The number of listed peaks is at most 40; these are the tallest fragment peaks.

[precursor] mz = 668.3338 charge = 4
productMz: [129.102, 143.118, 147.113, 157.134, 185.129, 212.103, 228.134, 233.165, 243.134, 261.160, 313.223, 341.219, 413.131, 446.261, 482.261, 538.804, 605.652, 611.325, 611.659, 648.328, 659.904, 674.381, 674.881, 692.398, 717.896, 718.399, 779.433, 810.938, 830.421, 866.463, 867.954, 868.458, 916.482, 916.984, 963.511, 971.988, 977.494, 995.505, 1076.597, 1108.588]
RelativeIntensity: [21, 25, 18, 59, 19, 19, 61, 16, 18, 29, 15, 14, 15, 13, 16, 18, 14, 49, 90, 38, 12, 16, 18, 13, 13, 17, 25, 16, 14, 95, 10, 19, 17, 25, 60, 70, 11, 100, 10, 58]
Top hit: AIEEDGLPWSHVYNEKDVQEIAK (possible)
Assigned peaks: 971.988: y(16)++, 157.134: a(2), 648.328: y(16)+++, 129.102: y(1)-H2O, 185.129: b(2), 147.113: y(1), 313.223: y(3)-H2O, 830.421: y(14)++

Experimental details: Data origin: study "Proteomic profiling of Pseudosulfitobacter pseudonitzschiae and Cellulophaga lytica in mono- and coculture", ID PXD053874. Species listed for the study: Cellulophaga lytica and Pseudosulfitobacter pseudonitzschiae. Experimental condition: material: cells from agar colonies; medium: RMAR agar (1.2% agar). enzyme=trypsin. Instrument: Orbitrap Exploris 480; fragmentation: HCD.